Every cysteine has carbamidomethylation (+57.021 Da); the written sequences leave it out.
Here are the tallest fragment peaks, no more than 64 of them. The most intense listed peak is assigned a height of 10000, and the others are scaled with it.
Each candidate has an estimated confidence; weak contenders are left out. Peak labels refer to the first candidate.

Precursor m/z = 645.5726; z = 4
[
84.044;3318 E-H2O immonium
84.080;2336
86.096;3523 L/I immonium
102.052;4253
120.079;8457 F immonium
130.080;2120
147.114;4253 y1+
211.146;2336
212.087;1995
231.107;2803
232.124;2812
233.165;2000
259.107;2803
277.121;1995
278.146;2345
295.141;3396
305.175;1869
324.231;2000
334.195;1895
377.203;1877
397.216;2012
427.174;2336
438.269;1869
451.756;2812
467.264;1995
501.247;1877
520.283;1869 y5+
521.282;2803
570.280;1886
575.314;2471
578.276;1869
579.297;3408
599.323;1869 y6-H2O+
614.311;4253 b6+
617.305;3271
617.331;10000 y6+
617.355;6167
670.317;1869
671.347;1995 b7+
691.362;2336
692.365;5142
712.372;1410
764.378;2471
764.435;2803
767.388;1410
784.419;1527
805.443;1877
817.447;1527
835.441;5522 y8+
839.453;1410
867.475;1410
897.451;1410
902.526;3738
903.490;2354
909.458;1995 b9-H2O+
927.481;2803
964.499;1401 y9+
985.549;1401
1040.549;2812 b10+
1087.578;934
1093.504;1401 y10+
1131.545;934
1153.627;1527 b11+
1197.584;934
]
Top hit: AAQTELGQQILADFEEAFPSQGTK
Confidence in the match: 90%
Formula: C113H175N29O40; Error: +2.4 ppm; Intensity explained: 32%; Backbone bonds with an ion: 10 of 23; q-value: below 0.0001; Protein: Vacuolar protein sorting-associated protein 53 homolog (VPS53, Q5VIR6); Species: Homo sapiens; Residues the ladder does not order: A1-L6, Q8-I10, A12-F14, A17-F18, S20-T23

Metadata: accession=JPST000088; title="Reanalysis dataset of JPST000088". Material from Homo sapiens was analysed. The protease here was trypsin. The mass spectrometer used for acquisition was TripleTOF 5600.